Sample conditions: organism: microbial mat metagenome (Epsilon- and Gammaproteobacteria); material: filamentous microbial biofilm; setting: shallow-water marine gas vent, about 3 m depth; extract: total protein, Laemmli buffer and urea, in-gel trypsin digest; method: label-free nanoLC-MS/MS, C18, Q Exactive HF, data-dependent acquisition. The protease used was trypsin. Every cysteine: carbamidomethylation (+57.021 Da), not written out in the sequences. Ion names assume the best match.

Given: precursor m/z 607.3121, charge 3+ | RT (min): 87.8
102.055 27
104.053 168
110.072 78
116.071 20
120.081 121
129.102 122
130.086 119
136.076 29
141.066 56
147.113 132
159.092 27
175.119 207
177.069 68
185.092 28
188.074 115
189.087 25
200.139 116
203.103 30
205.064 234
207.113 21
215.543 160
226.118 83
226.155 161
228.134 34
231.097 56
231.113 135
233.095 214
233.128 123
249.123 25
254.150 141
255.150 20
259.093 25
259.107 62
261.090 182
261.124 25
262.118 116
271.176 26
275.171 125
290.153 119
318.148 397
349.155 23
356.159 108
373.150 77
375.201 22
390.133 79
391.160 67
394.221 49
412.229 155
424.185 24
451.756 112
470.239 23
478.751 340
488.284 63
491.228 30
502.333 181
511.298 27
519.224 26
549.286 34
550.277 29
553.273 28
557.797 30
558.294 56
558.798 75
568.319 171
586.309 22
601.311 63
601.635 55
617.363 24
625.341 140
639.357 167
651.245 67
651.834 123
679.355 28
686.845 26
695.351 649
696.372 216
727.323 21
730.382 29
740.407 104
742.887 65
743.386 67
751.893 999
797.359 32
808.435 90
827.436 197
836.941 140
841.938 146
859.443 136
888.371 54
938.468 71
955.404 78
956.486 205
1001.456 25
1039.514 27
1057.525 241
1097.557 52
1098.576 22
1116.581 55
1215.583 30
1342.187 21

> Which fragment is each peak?
102.06 is immonium E, 104.05 is immonium M, 141.07 is b2-CH4SO, 175.12 is y1, 177.07 is a2, 205.06 is b2, 254.15 is b3-CH4SO, 271.18 is y2-NH3, 290.15 is a3, 318.15 is b3, 451.76 is y7 2+, 502.33 is y4, 549.29 is y9-NH3 2+, 557.80 is y9 2+, 601.31 is y10 2+, 601.64 is prec-NH3 3+, 617.36 is y5, 651.83 is y11 2+, 695.35 is y12 2+, 742.89 is y13-H2O 2+, 743.39 is y13-NH3 2+, 751.89 is y13 2+, 808.44 is y14 2+, 836.94 is y15 2+, 1097.56 is y9-NH3

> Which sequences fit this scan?
M[Oxidation]GIISTSPDREDTIIR
Confidence: 99%

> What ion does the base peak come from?
What appears at m/z 751.893 is y13 2+, namely the last 13 residues (ISTSPDREDTIIR), charge 2+.